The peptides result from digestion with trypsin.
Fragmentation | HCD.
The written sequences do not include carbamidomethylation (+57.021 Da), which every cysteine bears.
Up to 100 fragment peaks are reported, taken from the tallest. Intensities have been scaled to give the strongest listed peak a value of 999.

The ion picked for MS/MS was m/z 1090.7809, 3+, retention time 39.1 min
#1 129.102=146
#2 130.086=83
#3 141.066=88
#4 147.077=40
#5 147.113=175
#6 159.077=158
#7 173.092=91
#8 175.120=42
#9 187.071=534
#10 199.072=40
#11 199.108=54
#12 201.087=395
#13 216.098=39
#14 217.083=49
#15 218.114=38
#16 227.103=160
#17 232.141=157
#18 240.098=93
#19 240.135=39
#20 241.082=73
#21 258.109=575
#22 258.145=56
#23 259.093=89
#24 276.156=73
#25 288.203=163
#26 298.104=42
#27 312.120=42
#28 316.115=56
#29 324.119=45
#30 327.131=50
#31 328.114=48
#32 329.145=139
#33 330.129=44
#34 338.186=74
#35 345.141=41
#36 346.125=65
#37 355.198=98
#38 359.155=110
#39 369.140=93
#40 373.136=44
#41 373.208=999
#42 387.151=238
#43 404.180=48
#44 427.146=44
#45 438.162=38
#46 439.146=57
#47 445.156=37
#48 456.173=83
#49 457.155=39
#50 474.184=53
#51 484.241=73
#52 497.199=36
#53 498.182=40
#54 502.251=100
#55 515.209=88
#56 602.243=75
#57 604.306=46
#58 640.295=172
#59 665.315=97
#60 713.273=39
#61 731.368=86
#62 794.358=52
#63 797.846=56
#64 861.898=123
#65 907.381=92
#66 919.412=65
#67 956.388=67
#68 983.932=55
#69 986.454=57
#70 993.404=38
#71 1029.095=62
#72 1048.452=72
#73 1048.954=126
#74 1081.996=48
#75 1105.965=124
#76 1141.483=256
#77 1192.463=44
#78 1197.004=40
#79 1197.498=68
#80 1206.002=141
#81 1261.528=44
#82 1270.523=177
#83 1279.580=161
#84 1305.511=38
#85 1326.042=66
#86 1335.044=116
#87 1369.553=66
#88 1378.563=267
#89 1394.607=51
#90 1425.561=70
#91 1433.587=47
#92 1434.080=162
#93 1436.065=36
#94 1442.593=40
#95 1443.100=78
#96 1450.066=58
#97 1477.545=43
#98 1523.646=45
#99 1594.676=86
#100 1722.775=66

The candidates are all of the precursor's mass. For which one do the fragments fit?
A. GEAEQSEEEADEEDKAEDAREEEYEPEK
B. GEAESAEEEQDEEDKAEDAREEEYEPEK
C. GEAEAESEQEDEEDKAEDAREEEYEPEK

(A)
Matched fragment ions of the b and y series: 29 for A, 23 for B and 22 for C.

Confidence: 99%
Fragment matches: 129.102 [y1-H2O] | 130.086 [y1-NH3] | 147.113 [y1] | 159.077 [a2] | 173.092 [int. EA-CO] | 187.071 [b2] | 199.072 [int. SE-H2O] | 199.108 [int. EP-CO] | 201.087 [int. EA] | 216.098 [int. QS] | 217.083 [int. SE] | 227.103 [int. EP] | 240.098 [b3-H2O] | 241.082 [int. EE-H2O] | 258.109 [b3] | 258.145 [y2-H2O] | 259.093 [int. EE] | 276.156 [y2] | 298.104 [int. EAD-H2O] | 312.120 [int. EAE-H2O] | 316.115 [int. EAD] | 327.131 [int. EQS-H2O] | 328.114 [int. SEE-H2O] | 329.145 [int. AEQ] | 330.129 [int. EAE] | 345.141 [int. EQS] | 346.125 [int. SEE] | 355.198 [y3-H2O] | 359.155 [a4] | 369.140 [b4-H2O] | 373.208 [y3] | 387.151 [b4] | 445.156 [int. EEAD] | 474.184 [int. EQSE] | 484.241 [y4-H2O] | 497.199 [b5-H2O] | 498.182 [b5-NH3] | 502.251 [y4] | 515.209 [b5] | 602.243 [b6] | 640.295 [y10^2+] | 665.315 [y5] | 713.273 [b7-H2O] | 794.358 [y6] | 797.846 [y13^2+] | 861.898 [y14^2+] | 919.412 [y15^2+] | 983.932 [y16^2+] | 1048.452 [y17^2+] | 1048.954 [y17^2+ iso1] | 1105.965 [y18^2+] | 1141.483 [y19^2+] | 1197.004 [y20-H2O^2+] | 1197.498 [y20-NH3^2+] | 1206.002 [y20^2+] | 1261.528 [y21-H2O^2+] | 1270.523 [y21^2+] | 1279.580 [y10] | 1326.042 [y22-H2O^2+] | 1335.044 [y22^2+] | 1369.553 [y23-H2O^2+] | 1378.563 [y23^2+] | 1394.607 [y11] | 1433.587 [y24-H2O^2+] | 1434.080 [y24-NH3^2+] | 1442.593 [y24^2+] | 1443.100 [y24^2+ iso1] | 1523.646 [y12] | 1594.676 [y13] | 1722.775 [y14]